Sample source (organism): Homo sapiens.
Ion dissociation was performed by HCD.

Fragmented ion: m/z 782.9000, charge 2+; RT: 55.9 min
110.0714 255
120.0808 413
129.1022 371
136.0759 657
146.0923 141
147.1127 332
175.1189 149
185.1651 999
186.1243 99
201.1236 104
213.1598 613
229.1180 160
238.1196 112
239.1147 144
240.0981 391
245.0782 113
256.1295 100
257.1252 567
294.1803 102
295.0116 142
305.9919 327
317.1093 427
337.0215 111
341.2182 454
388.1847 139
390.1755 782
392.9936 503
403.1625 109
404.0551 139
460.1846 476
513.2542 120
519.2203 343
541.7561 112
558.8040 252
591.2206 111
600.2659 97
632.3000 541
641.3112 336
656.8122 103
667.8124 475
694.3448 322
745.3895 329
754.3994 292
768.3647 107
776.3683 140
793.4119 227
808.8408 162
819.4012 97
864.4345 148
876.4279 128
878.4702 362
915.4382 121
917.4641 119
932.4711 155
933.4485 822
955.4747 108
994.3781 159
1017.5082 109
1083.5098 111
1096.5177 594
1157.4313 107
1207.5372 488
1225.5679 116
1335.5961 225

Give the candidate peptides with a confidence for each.
LVQQYGMLLEHSF (0.90)

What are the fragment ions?
185.1651 is a(2) | 933.4485 is y(8) | 390.1755 is y(3) | 136.0759 is imm(Y) | 213.1598 is b(2) | 1096.5177 is y(9) | 257.1252 is internal QQ | 632.3000 is y(5) | 1207.5372 is y(10)-NH3 | 667.8124 is y(11)-H2O++ | 341.2182 is b(3) | 120.0808 is imm(F) | 519.2203 is y(4) | 745.3895 is y(6) | 110.0714 is imm(H) | 1335.5961 is y(11)-NH3 | 876.4279 is y(7) | 915.4382 is y(8)-H2O